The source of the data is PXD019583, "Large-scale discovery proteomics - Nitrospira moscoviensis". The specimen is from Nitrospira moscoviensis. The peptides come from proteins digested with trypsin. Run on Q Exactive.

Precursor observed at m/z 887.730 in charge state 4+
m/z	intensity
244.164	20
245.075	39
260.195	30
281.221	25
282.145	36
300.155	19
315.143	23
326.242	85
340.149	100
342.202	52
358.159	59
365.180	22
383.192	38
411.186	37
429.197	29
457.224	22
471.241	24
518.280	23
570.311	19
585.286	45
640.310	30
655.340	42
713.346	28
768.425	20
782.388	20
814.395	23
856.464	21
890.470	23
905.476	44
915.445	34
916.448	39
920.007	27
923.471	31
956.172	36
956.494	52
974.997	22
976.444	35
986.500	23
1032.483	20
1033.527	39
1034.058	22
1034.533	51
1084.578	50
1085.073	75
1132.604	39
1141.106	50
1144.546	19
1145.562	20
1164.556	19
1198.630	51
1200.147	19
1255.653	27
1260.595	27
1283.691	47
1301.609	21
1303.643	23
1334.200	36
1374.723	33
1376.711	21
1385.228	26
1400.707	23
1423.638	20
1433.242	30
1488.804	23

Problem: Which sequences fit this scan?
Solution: VLILDEPTTGLDITTQHNVIELVQHLHEELK 99%

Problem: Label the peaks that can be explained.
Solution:
  260.195 y2
  282.145 internal PTT-H2O
  300.155 internal PTT
  326.242 b3
  340.149 internal LDE-H2O
  342.202 internal ILD
  358.159 internal LDE
  429.197 internal EPTT
  471.241 internal ILDE
  518.280 y4
  585.286 internal PTTGLD
  655.340 y5
  768.425 y6
  905.476 y7
  923.471 y24(3+)
  974.997 y16-NH3(2+)
  1033.527 y8
  1034.058 y17(2+)
  1034.533 y8 M+1
  1084.578 y18(2+)
  1085.073 y18(2+) M+1
  1132.604 y9
  1141.106 y19(2+)
  1198.630 y20(2+)
  1200.147 b22-NH3(2+)
  1283.691 y22(2+)
  1334.200 y23(2+)
  1374.723 y11
  1433.242 y25(2+)
  1488.804 y26-H2O(2+)

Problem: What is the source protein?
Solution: Manganese transport system, ATPase component (mntB, A0A0K2G809), residues 167 to 197.

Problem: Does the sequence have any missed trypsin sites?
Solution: Zero.

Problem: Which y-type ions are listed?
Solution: y2, y4, y5, y6, y7, y8, y9, y11, y17, y18, y19, y20, y22, y23, y24 and y25.